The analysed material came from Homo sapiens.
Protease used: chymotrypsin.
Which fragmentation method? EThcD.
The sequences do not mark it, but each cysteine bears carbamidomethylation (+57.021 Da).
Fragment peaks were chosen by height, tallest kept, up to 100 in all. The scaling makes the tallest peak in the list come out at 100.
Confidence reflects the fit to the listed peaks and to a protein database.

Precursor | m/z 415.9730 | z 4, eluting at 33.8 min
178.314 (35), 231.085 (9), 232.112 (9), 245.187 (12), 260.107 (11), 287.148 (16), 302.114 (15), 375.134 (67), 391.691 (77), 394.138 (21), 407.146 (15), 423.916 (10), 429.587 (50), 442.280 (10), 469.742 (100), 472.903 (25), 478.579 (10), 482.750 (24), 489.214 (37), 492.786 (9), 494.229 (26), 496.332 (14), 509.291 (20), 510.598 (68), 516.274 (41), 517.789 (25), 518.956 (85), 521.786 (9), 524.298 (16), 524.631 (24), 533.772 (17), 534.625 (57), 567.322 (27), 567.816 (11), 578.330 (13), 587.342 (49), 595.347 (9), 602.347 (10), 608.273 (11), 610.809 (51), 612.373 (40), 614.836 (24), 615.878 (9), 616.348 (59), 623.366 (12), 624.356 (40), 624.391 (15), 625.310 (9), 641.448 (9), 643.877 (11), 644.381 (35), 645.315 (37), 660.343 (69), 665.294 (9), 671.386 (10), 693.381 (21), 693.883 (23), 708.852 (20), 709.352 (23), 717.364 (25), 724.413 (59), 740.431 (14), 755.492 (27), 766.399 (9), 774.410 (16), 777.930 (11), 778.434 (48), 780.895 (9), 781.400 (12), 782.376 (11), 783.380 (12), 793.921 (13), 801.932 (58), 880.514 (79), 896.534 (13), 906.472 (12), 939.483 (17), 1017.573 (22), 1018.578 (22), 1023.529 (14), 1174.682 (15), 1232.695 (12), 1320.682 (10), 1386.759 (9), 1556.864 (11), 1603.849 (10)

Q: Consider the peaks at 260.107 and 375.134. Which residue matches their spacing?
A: The gap comes to 115.027. The residue that fits is aspartate (D), residue mass 115.027.

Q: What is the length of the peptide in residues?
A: Peptide length = 14 residues.

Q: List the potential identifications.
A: CVDPRHRQGPVNLL, high

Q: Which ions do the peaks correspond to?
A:
232.112: a2
245.187: y2
260.107: b2
375.134: b3
391.691: c6²⁺
429.587: y11³⁺
442.280: z4
469.742: c7²⁺
472.903: b12³⁺
478.579: c12³⁺
489.214: c4
509.291: z9²⁺
510.598: b13³⁺
516.274: c13³⁺
533.772: c8²⁺
578.330: RHRQ internal
587.342: z10²⁺
595.347: y10²⁺
610.809: c10²⁺
612.373: y6
643.877: y11²⁺
645.315: c5
660.343: c11²⁺
693.381: z12²⁺
693.883: z12²⁺ isotope
708.852: b12²⁺
709.352: b12²⁺ isotope
717.364: c12²⁺
724.413: z7
740.431: y7
782.376: c6
880.514: z8
896.534: y8
1017.573: z9
1018.578: z9+H
1174.682: z10+H
1386.759: z12+H

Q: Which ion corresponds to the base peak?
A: It is c7²⁺ at m/z 469.742: the first 7 residues (CVDPRHR), charge 2+.

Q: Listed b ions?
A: b2, b3, b12 and b13.

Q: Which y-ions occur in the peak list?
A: y2, y6, y7, y8, y10 and y11.

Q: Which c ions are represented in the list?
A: c4, c5, c6, c7, c8, c10, c11, c12 and c13.